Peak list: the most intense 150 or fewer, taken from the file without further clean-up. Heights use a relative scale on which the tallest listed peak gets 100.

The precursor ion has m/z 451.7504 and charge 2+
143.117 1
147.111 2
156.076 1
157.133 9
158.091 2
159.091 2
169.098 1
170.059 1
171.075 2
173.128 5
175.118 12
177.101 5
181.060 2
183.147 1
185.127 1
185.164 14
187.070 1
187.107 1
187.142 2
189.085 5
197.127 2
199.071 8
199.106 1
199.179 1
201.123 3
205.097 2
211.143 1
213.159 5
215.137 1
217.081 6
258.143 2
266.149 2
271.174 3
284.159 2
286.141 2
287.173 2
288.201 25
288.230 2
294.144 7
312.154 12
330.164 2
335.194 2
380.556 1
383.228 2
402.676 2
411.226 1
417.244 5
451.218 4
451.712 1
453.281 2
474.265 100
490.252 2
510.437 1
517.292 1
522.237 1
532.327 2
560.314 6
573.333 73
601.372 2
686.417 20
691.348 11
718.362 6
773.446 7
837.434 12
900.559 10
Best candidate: ESIVGEIR, probability 99%
Chemical formula: C38H67N11O14; Calculated monoisotopic mass: 901.4869 Da; Precursor error: -0.7 ppm; Intensity explained: 72%; Source protein: Protein ITPRID2 (ITPRID2, P28290); Position in protein: 1228-1235; Residues the ladder does not order: none
Labelled peaks:
ion	m/z
y1	175.12
y2	288.20
y3	417.24
y4	474.27
y5	573.33
y5++	287.17
y6	686.42
y7	773.45
b2	217.08
b3	330.16
y1-NH3	158.09
y2-NH3	271.17
b2-H2O	199.07
b3-H2O	312.15
b4-H2O	411.23
a2	189.09
internal SI-CO	173.13
internal IV-CO	185.16
internal GE	187.07
internal SI	201.12
internal IV	213.16
internal VGE	286.14

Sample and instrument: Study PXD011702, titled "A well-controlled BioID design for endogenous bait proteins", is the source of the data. The biological material was derived from Homo sapiens. Experimental condition: strain: HCT116; material: cells; treatment: doxorubicin and biotin; dose: doxorubicin 1 µM; biotin 50 µM; time: 24 h; medium: McCoy's 5A with dialyzed FBS; extract: streptavidin enrichment of biotinylated proteins. Enzyme used for proteolysis: trypsin. The data come from Q Exactive. Charge deconvolution was applied to those fragments whose charge was readable.